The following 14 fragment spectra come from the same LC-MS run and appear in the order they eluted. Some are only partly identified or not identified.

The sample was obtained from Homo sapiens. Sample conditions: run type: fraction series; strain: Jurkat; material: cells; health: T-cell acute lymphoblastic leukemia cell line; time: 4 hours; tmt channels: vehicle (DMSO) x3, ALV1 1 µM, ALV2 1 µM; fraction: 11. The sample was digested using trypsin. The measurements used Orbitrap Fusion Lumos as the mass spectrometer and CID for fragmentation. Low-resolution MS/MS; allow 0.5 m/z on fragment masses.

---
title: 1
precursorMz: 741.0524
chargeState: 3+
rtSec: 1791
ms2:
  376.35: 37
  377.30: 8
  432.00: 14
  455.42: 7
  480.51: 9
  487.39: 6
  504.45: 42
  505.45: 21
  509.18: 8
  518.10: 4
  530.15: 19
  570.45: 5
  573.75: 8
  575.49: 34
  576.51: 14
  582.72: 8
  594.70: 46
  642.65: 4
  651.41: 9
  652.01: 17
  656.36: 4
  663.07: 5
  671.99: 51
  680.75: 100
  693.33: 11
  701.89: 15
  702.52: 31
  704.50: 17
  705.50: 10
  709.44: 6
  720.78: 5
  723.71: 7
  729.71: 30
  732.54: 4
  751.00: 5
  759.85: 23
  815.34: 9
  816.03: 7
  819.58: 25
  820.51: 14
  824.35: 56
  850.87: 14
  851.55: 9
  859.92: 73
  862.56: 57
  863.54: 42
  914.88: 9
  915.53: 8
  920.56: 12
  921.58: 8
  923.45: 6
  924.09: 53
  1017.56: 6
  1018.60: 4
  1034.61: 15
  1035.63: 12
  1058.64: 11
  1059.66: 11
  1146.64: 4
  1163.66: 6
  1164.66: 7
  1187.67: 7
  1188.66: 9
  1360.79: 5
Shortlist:
#1 (+229.16)-KPDYEPVENTDEAQK(+229.16) (prob. 0.60)
#2 K(+229.16)PDYEPVENTDEAQK(+229.16) (prob. 0.35)
Assigned peaks, assuming the first: {"y1": 376.35, "y1+i": 377.30, "b5²⁺": 432.00, "b2": 455.42, "b6²⁺": 480.51, "y2-NH3": 487.39, "y2": 504.45, "y7²⁺": 518.10, "b7²⁺": 530.15, "b3": 570.45, "y3": 575.49, "y3+i": 576.51, "b8²⁺": 594.70, "b9²⁺": 651.41, "y10²⁺": 680.75, "b10²⁺": 701.89, "y4": 704.50, "y4+i": 705.50, "b11²⁺": 759.85, "y5": 819.58, "y5+i": 820.51, "b12²⁺": 824.35, "b5": 862.56, "y6": 920.56, "y6+i": 921.58, "y7-NH3": 1017.56, "y7-NH3+i": 1018.60, "y7": 1034.61, "y7+i": 1035.63, "b7": 1058.64, "y8-NH3": 1146.64, "y8": 1163.66, "b8": 1187.67}

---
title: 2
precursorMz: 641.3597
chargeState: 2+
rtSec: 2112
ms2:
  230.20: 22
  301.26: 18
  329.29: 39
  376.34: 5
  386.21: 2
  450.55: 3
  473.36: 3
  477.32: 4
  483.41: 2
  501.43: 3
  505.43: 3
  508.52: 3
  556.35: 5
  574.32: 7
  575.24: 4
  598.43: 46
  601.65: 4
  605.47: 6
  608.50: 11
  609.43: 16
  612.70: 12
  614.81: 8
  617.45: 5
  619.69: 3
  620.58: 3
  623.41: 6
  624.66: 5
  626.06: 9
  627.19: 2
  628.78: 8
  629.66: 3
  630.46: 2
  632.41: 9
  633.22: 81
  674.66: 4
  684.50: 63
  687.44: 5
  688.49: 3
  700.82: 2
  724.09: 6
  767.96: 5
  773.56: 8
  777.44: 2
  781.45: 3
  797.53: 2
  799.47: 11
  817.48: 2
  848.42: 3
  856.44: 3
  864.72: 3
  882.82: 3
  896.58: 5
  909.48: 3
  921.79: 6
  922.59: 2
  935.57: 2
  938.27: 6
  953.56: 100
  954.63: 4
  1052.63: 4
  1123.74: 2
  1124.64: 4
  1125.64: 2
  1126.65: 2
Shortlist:
#1 (+229.16)-VPGN(+0.98)GAGLGPGR (prob. 0.99)
Modifications: a TMT 6/10/11-plex tag on the N-terminus and deamidation on N4
Formula: C52[13C]4H93N16[15N]O17
Assigned peaks: {"a1": 301.26, "y3 or b1": 329.29, "y4": 386.21, "b3": 483.41, "y6": 556.35, "b4": 598.43, "y7-H2O": 609.43, "parent-H2O²⁺": 632.41, "y8": 684.50, "y9-H2O": 781.45, "y9": 799.47, "y10": 856.44, "b8": 896.58, "y11": 953.56, "y11+i": 954.63}

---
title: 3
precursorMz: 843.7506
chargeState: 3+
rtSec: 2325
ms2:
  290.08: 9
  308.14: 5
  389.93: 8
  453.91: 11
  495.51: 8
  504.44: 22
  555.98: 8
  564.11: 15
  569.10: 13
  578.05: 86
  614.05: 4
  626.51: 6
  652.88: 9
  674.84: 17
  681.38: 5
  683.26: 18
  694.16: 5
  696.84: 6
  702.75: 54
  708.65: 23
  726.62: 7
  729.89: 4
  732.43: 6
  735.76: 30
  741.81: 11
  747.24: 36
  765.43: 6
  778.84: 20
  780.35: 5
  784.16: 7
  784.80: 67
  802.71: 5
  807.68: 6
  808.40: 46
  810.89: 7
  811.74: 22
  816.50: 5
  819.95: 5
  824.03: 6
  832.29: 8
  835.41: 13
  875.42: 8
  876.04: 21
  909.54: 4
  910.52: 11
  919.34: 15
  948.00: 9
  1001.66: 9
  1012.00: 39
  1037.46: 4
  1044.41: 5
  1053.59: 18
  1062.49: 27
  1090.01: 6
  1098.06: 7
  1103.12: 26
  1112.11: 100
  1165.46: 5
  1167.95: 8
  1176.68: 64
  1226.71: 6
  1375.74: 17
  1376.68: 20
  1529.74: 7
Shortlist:
#1 (+229.16)-RPASHQTFPLQQESGQTVEC(+57.02) (prob. 0.99)
Modifications: a TMT 6/10/11-plex tag on the N-terminus and carbamidomethylation on C20
Formula: C104[13C]4H170N31[15N]O36S
Specificity: one end was not made by the enzyme
Assigned peaks: {"y2-H2O": 290.08, "y2": 308.14, "b5²⁺": 389.93, "b6²⁺": 453.91, "b7²⁺": 504.44, "b8²⁺": 578.05, "b10²⁺": 683.26, "b17³⁺": 708.65, "b18³⁺": 741.81, "b11²⁺": 747.24, "y7": 780.35, "b19³⁺": 784.80, "b12²⁺": 810.89, "b13²⁺": 875.42, "y8": 909.54, "b14²⁺": 919.34, "b16²⁺": 1012.00, "y9": 1037.46, "b17²⁺": 1062.49, "y10": 1165.46, "y12": 1375.74}

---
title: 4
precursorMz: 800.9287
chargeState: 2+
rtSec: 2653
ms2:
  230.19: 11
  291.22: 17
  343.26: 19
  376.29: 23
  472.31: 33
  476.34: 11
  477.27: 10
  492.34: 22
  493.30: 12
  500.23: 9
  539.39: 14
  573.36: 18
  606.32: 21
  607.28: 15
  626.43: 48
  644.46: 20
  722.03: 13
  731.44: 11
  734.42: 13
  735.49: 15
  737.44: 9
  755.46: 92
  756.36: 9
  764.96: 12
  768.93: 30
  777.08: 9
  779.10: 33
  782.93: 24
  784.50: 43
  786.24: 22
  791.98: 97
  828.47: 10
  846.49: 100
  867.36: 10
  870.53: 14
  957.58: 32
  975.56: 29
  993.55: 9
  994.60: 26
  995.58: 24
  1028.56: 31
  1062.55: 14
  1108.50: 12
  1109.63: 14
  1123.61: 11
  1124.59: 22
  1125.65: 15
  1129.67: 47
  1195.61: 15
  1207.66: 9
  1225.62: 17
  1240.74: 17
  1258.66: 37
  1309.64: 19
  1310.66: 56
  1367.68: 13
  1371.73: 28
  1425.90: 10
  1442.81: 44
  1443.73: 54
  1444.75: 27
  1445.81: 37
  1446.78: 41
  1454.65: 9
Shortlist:
#1 (+229.16)-LQ(+0.98)TASDESYK(+229.16) (prob. 0.99)
Modifications: a TMT 6/10/11-plex tag on the N-terminus, deamidation on Q2 and a TMT 6/10/11-plex tag on K10
Formula: C64[13C]8H115N13[15N]2O25
Assigned peaks: {"b1": 343.26, "y1": 376.29, "b2": 472.31, "y2": 539.39, "b3": 573.36, "y3": 626.43, "b4": 644.46, "b5": 731.44, "y4-H2O": 737.44, "y4": 755.46, "y4+i": 756.36, "parent-H2O²⁺": 791.98, "b6-H2O": 828.47, "b6": 846.49, "y5": 870.53, "y6": 957.58, "b7": 975.56, "y7": 1028.56, "b8": 1062.55, "y8": 1129.67, "b9-H2O": 1207.66, "b9": 1225.62, "y9": 1258.66}

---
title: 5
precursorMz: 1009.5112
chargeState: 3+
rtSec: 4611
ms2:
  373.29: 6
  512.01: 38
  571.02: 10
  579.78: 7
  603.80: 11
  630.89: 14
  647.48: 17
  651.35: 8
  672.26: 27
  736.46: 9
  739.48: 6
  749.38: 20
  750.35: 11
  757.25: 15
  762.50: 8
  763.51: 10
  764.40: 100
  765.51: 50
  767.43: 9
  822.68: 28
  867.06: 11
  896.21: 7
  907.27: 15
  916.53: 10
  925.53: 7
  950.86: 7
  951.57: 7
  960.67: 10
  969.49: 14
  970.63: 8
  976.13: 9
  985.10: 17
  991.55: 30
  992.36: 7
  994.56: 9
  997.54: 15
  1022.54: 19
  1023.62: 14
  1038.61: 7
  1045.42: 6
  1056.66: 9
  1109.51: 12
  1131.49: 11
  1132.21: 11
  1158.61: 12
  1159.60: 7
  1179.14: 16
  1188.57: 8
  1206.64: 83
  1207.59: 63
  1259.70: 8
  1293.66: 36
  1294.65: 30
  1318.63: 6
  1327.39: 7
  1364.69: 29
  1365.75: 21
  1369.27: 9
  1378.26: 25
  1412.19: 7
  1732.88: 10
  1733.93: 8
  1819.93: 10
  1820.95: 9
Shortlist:
#1 (+229.16)-SSC(+57.02)SLPPSLTTSTLASPSPPSSGHSTPR picked at isotope +1 (prob. 0.90)
Modifications: a TMT 6/10/11-plex tag on the N-terminus and carbamidomethylation on C3
Formula: C124[13C]4H210N35[15N]O46S
Assigned peaks: {"y3": 373.29, "y10²⁺": 512.01, "b9²⁺": 579.78, "y12²⁺": 603.80, "y13²⁺": 647.48, "b4": 651.35, "a5": 736.46, "y15²⁺": 739.48, "b5": 764.40, "b5+i": 765.51, "b14-H2O²⁺": 822.68, "b15²⁺": 867.06, "y9": 925.53, "y10": 1022.54, "y10+i": 1023.62, "b8": 1045.42, "y11": 1109.51, "y23²⁺": 1131.49, "b9": 1158.61, "b9+i": 1159.60, "y24-H2O²⁺": 1179.14, "y12-H2O or y24²⁺": 1188.57, "y12": 1206.64, "y12+i": 1207.59, "b10": 1259.70, "y13": 1293.66, "y13+i": 1294.65, "b25²⁺": 1327.39, "y14": 1364.69, "y14+i": 1365.75, "b15": 1732.88, "b15+i": 1733.93, "b16": 1819.93, "b16+i": 1820.95}

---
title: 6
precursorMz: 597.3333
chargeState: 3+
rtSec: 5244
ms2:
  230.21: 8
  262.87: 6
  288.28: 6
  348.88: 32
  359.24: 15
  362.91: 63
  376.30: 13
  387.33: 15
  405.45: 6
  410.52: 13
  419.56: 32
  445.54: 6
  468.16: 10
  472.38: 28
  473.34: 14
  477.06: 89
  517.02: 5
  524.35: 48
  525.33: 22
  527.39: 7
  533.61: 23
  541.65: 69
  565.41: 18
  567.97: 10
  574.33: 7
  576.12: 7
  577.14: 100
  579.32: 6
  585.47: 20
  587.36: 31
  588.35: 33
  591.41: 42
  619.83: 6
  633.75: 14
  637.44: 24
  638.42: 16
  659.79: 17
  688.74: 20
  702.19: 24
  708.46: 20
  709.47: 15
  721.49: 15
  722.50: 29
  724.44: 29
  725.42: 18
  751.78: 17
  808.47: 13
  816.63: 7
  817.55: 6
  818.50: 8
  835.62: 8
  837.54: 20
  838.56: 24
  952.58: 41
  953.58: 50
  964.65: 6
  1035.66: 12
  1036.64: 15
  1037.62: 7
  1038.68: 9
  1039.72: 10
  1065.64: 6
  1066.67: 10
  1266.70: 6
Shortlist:
#1 (+229.16)-IEDHLDEAIHVLR picked at isotope +1 (prob. 0.99)
Modifications: a TMT 6/10/11-plex tag on the N-terminus
Formula: C76[13C]4H130N21[15N]O24
Assigned peaks: {"y4²⁺": 262.87, "y2": 288.28, "b4²⁺": 362.91, "y3": 387.33, "y7-H2O²⁺ or b5-H2O²⁺": 410.52, "y7²⁺ or b5²⁺": 419.56, "b2": 472.38, "y8²⁺ or b6²⁺": 477.06, "y4": 524.35, "y4+i": 525.33, "y9²⁺": 533.61, "b7²⁺": 541.65, "b8-H2O²⁺": 567.97, "b8²⁺": 577.14, "b3": 587.36, "parent-H2O³⁺": 591.41, "b9²⁺": 633.75, "y5": 637.44, "y11²⁺": 659.79, "b10²⁺": 702.19, "y6": 708.46, "b4": 724.44, "b11²⁺": 751.78, "y7 or b5": 837.54, "y8 or b6": 952.58, "y9": 1065.64}

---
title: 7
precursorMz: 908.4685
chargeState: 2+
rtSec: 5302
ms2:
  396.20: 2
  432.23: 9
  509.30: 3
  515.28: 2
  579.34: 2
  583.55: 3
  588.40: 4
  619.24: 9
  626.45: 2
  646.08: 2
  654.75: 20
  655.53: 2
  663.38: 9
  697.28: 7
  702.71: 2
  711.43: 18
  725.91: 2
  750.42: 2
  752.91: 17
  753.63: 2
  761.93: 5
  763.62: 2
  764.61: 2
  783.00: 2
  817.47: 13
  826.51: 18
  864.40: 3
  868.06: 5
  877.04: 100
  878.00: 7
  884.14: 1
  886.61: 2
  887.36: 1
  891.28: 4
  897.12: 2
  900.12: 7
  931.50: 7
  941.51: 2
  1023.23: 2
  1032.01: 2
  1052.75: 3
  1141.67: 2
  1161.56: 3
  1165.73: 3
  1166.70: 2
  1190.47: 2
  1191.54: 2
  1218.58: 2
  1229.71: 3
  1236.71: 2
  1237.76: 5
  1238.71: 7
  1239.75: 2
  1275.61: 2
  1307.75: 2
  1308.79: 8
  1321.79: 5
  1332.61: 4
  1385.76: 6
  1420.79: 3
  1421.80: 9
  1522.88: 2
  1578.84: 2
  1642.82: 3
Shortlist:
#1 (+229.16)-LLGIHC(+57.02)QNAALTEM(+15.99) (prob. 0.45)
Assigned peaks: {"y3": 396.20, "y4": 509.30, "b9²⁺": 619.24, "b4": 626.45, "b10²⁺": 654.75, "b12-NH3²⁺ or b12-H2O²⁺": 752.91, "b5": 763.62, "b8": 1165.73, "b8+i": 1166.70, "b9": 1236.71, "b10": 1307.75, "b11": 1420.79}

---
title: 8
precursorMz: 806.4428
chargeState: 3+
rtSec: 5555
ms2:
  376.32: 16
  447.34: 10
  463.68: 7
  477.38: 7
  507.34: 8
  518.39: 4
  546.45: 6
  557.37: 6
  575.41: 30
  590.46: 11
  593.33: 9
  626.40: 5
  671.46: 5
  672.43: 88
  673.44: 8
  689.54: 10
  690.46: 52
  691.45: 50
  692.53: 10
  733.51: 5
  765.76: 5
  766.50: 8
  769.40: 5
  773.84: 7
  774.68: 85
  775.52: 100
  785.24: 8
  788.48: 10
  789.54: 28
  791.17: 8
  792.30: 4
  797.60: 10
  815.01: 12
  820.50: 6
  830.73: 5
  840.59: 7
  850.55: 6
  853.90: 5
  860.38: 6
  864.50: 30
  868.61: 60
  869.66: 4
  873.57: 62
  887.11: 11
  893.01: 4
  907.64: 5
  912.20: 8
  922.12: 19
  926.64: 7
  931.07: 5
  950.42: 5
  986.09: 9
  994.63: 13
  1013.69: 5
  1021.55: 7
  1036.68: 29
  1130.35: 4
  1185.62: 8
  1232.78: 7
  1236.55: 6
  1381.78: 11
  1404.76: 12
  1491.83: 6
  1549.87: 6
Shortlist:
#1 (+229.16)-S(+27.99)VIDPVPAPVGDSHVDGAAK(+229.16) (prob. 0.85)
Modifications: a TMT 6/10/11-plex tag on the N-terminus, formylation on S1 and a TMT 6/10/11-plex tag on K20
Formula: C101[13C]8H175N25[15N]2O34
Assigned peaks: {"y1": 376.32, "y2": 447.34, "y8²⁺": 507.34, "y3": 518.39, "y4": 575.41, "y10²⁺": 593.33, "b4": 672.43, "y5": 690.46, "y14-H2O²⁺": 766.50, "b5": 769.40, "y14²⁺": 775.52, "y6": 789.54, "b14²⁺": 815.01, "a6": 840.59, "b6-H2O": 850.55, "b15²⁺ or y16-H2O²⁺": 864.50, "b6": 868.61, "b6+i": 869.66, "y16²⁺": 873.57, "b16²⁺ or y17-H2O²⁺": 922.12, "y7": 926.64, "y17²⁺": 931.07, "b18²⁺": 986.09, "y8": 1013.69, "b19²⁺": 1021.55, "b8": 1036.68, "y10": 1185.62, "b10": 1232.78, "y12": 1381.78, "b12": 1404.76, "b13": 1491.83, "y14": 1549.87}

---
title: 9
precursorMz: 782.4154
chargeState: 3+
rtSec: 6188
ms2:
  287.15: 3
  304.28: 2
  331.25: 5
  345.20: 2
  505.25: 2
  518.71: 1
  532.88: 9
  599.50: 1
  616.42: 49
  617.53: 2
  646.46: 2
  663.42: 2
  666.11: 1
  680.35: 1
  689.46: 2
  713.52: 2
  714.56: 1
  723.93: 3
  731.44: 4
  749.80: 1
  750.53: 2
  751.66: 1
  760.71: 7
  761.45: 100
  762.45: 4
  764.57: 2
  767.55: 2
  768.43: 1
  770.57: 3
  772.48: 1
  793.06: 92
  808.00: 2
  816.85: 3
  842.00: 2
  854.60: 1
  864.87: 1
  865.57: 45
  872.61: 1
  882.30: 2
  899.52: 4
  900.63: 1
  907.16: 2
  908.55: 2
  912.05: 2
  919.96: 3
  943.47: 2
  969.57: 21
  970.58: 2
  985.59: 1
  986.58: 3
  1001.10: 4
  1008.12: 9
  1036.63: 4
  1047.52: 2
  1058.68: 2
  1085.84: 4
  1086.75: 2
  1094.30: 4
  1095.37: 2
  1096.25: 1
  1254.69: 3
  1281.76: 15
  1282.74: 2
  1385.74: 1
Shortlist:
#1 (+229.16)-DTSLDFRPVVSPAN(+0.98)GVEGVR (prob. 0.99)
Modifications: a TMT 6/10/11-plex tag on the N-terminus and deamidation on N14
Formula: C99[13C]4H166N27[15N]O34
Assigned peaks: {"y3": 331.25, "b1": 345.20, "a3": 505.25, "b7²⁺": 532.88, "y6": 616.42, "y6+i": 617.53, "b11²⁺": 723.93, "y7": 731.44, "b5": 761.45, "b5+i": 762.45, "y15²⁺": 793.06, "b14²⁺": 865.57, "y9": 899.52, "y9+i": 900.63, "y10-NH3": 969.57, "y10-NH3+i": 970.58, "y10": 986.58, "y19²⁺": 1001.10, "b17²⁺": 1008.12, "y13": 1281.76, "y13+i": 1282.74}

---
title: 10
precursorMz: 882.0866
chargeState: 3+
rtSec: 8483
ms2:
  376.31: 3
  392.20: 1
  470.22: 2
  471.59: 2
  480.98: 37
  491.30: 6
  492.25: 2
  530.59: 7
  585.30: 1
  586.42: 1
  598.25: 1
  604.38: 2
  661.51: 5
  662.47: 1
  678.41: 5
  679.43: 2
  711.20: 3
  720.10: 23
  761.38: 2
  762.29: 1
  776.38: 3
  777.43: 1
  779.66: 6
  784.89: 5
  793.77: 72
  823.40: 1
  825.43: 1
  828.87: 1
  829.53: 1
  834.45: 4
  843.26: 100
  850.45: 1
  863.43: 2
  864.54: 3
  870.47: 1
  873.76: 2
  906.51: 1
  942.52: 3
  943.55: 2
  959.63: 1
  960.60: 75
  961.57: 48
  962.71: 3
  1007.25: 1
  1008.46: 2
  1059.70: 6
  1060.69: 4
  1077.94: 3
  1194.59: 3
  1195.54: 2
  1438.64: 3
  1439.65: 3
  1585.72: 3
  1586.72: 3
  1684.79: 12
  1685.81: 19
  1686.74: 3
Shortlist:
#1 (+229.16)-AS(+79.97)PITNDGEDEFVPSDGLDK(+229.16) (prob. 0.98)
Modifications: a TMT 6/10/11-plex tag on the N-terminus, phosphorylation on S2 and a TMT 6/10/11-plex tag on K20
Formula: C105[13C]8H177N24[15N]2O44P
Assigned peaks: {"y1": 376.31, "y7²⁺": 480.98, "y2": 491.30, "y2+i": 492.25, "y8²⁺": 530.59, "y3": 604.38, "y4": 661.51, "y4+i": 662.47, "b4": 678.41, "b4+i": 679.43, "b11²⁺": 720.10, "b5-H2O": 761.38, "b5-H2O+i": 762.29, "y5": 776.38, "y5+i": 777.43, "b12²⁺ or b13-H3PO4²⁺": 793.77, "b13²⁺": 843.26, "y7-H2O": 942.52, "y7": 960.60, "y7+i": 961.57, "y8": 1059.70, "y8+i": 1060.69, "b9": 1194.59, "b9+i": 1195.54, "b11": 1438.64, "b11+i": 1439.65, "b12": 1585.72, "b13-H3PO4": 1586.72, "b13": 1684.79}

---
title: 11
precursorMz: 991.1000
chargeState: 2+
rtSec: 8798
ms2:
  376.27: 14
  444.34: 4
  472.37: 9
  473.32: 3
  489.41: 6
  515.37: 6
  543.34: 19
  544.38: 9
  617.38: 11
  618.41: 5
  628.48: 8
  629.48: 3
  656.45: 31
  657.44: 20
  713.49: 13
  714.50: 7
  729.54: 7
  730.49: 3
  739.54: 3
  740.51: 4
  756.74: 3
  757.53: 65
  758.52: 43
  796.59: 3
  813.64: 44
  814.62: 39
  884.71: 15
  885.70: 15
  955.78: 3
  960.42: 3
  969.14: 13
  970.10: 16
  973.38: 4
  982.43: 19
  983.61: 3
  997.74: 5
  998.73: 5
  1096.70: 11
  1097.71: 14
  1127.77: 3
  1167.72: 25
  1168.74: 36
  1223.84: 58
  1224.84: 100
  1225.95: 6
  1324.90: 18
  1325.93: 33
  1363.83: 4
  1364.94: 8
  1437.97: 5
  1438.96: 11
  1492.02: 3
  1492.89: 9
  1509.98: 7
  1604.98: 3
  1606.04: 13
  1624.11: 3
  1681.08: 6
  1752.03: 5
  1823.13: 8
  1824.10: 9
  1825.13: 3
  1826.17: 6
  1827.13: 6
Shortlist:
#1 (+229.16)-AGNALTPELAPVQIK(+229.16) picked at isotope +1 (prob. 0.85)
#2 (+229.16)-AGNALTPELAPVQ(+0.98)IK(+229.16) (prob. 0.15)
Modifications: a TMT 6/10/11-plex tag on the N-terminus and a TMT 6/10/11-plex tag on K15
Formula: C84[13C]8H156N20[15N]2O25
Assigned peaks, assuming the first: {"y1": 376.27, "a3": 444.34, "b3": 472.37, "b3+i": 473.32, "y2": 489.41, "a4": 515.37, "b4": 543.34, "y3": 617.38, "y3+i": 618.41, "a5": 628.48, "b5": 656.45, "a6": 729.54, "b6-H2O": 739.54, "b6-NH3": 740.51, "b6": 757.53, "y5-NH3": 796.59, "y5": 813.64, "y6": 884.71, "parent-NH3²⁺": 982.43, "b8": 983.61, "y7": 997.74, "b9": 1096.70, "b10": 1167.72, "y9": 1223.84, "y10": 1324.90, "b12": 1363.83, "y11": 1437.97, "y13-NH3": 1606.04}

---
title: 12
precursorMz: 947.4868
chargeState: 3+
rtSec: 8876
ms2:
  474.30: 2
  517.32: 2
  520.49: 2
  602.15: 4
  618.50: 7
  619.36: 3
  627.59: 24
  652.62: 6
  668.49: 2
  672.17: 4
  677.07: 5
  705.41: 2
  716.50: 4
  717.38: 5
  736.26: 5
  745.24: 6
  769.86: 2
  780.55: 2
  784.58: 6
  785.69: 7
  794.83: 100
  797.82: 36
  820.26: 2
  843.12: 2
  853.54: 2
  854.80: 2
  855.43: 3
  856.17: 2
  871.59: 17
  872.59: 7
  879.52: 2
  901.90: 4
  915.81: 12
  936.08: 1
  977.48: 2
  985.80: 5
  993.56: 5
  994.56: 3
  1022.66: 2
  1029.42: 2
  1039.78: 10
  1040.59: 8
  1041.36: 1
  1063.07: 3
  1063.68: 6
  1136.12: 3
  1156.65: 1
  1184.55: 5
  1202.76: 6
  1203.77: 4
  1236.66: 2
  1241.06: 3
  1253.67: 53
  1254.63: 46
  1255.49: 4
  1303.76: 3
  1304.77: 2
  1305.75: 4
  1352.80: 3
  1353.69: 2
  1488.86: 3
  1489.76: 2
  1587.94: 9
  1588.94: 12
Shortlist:
#1 (+229.16)-SISGPLSPAYTGQVPYNYNQLEGR (prob. 0.99)
Modifications: a TMT 6/10/11-plex tag on the N-terminus
Formula: C124[13C]4H195N32[15N]O40
Specificity: one end was not made by the enzyme
Assigned peaks: {"y4": 474.30, "y10²⁺": 627.59, "y11²⁺": 677.07, "y6": 716.50, "b6": 784.58, "b14-H2O²⁺": 785.69, "b14²⁺": 794.83, "y14²⁺": 820.26, "b7": 871.59, "b7+i": 872.59, "y7": 879.52, "b16-H2O²⁺": 915.81, "y17²⁺": 985.80, "y8": 993.56, "y8+i": 994.56, "b9": 1039.78, "b18²⁺": 1063.07, "y9": 1156.65, "b10": 1202.76, "b10+i": 1203.77, "y10": 1253.67, "y10+i": 1254.63, "b11": 1303.76, "b11+i": 1304.77, "y11": 1352.80, "y11+i": 1353.69, "b13": 1488.86, "b13+i": 1489.76, "b14": 1587.94}

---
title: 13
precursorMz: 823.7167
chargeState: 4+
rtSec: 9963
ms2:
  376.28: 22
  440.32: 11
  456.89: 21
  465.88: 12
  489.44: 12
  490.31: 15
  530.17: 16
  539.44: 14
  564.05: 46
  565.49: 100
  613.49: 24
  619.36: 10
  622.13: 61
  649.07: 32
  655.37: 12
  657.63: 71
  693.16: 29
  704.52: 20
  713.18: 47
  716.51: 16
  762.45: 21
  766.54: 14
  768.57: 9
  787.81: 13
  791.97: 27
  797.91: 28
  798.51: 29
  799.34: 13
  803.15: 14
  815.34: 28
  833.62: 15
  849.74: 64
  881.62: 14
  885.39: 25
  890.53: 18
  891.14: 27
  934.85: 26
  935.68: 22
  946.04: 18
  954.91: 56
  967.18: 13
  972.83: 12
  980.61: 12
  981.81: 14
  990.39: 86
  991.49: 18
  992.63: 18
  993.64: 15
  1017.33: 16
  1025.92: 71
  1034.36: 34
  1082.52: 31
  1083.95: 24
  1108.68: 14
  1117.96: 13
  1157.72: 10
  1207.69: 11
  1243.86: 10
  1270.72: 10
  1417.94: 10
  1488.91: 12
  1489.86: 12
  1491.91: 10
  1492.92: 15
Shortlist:
#1 (+229.16)-QTASVTLQAIAAQNAAVQAVN(+0.98)AHSNILK(+229.16) (prob. 0.80)
#2 (+229.16)-QTASVTLQAIAAQNAAVQ(+0.98)AVNAHSNILK(+229.16) (prob. 0.05)
#3 (+229.16)-QTASVTLQAIAAQNAAVQAVNAHSN(+0.98)ILK(+229.16) (prob. 0.05)
Assigned peaks, assuming the first: {"y1": 376.28, "y2": 489.44, "b3": 530.17, "y8²⁺": 564.05, "b9²⁺": 565.49, "y9²⁺": 613.49, "b10²⁺": 622.13, "y10²⁺": 649.07, "b11²⁺": 657.63, "y11²⁺": 713.18, "y4 or b5": 716.51, "y12²⁺": 762.45, "y13²⁺": 797.91, "y14²⁺": 833.62, "b15²⁺": 849.74, "b16²⁺": 885.39, "y15²⁺": 890.53, "b17²⁺": 934.85, "y16²⁺": 954.91, "y17²⁺": 990.39, "y18²⁺": 1025.92, "b19²⁺": 1034.36, "y19²⁺": 1082.52, "b20²⁺": 1083.95, "y8-H2O or y20-H2O²⁺": 1108.68, "y20²⁺": 1117.96, "y9-H2O": 1207.69}

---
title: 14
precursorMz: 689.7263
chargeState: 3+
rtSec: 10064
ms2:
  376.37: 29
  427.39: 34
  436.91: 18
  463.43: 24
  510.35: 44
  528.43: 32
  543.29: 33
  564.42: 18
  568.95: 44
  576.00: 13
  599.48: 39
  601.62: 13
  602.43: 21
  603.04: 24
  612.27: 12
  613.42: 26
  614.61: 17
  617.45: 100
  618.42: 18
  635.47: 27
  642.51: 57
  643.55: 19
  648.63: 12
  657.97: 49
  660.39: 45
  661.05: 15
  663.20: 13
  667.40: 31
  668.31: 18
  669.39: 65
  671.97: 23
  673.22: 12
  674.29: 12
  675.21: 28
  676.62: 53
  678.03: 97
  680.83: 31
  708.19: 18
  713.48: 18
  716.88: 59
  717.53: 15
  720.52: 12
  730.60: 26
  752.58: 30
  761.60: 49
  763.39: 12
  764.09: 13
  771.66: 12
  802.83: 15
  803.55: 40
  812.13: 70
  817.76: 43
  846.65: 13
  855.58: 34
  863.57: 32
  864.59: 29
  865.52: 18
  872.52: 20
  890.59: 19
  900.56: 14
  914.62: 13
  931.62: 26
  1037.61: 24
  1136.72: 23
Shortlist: unidentified